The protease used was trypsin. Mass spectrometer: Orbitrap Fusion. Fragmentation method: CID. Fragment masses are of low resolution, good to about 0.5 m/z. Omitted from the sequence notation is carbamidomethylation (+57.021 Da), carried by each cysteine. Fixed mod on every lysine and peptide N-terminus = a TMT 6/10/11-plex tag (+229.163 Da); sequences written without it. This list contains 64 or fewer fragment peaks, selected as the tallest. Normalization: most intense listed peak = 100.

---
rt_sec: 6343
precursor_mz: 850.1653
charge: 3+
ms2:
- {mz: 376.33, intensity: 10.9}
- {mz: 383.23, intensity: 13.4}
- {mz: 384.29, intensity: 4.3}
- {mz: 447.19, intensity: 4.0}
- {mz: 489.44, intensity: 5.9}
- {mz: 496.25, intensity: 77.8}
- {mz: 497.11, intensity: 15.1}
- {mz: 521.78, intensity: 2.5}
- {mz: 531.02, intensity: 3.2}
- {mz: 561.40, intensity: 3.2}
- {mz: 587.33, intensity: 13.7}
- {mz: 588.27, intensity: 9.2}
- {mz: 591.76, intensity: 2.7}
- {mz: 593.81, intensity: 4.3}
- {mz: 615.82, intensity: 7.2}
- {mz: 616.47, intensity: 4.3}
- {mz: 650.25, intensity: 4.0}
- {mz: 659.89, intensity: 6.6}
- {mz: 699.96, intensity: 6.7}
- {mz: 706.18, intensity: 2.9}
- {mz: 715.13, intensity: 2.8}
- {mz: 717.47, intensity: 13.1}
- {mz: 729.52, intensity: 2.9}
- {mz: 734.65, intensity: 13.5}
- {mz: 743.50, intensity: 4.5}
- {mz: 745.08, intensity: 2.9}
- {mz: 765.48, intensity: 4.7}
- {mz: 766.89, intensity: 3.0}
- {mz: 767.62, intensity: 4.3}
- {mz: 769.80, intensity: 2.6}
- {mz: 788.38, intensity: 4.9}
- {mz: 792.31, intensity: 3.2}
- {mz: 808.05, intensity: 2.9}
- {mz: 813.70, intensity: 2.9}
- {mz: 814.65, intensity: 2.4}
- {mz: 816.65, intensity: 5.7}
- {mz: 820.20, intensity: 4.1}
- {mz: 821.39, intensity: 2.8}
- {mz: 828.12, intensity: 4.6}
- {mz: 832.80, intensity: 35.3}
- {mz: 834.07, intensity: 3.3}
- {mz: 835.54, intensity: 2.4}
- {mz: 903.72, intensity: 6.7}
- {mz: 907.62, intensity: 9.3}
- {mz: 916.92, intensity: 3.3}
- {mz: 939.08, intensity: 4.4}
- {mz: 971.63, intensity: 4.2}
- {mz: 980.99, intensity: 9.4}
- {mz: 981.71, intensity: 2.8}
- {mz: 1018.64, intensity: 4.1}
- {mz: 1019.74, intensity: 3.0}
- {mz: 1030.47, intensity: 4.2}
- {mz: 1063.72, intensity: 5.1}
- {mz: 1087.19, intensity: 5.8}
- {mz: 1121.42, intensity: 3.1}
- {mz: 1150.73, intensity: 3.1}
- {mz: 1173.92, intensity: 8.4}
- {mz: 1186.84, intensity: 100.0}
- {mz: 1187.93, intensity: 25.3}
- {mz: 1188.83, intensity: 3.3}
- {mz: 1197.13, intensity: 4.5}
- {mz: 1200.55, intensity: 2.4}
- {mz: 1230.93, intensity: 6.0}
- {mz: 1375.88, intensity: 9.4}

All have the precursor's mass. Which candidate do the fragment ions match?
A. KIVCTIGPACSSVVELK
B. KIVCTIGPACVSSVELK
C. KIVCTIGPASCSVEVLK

C; KIVCTIGPASCSVEVLK.

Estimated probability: 0.99
Interpreted peaks:
m/z 376.33: y1
m/z 489.44: y2
m/z 717.47: y4
m/z 816.65: y5
m/z 903.72: y6
m/z 1063.72: y7
m/z 1150.73: y8
m/z 1375.88: y11
m/z 745.08: y12++
m/z 1173.92: b6
m/z 1230.93: b7
m/z 980.99: b14++
m/z 1087.19: b16++
m/z 734.65: b10-H2O++
m/z 907.62: b13-H2O++
m/z 587.33: b1 or b6++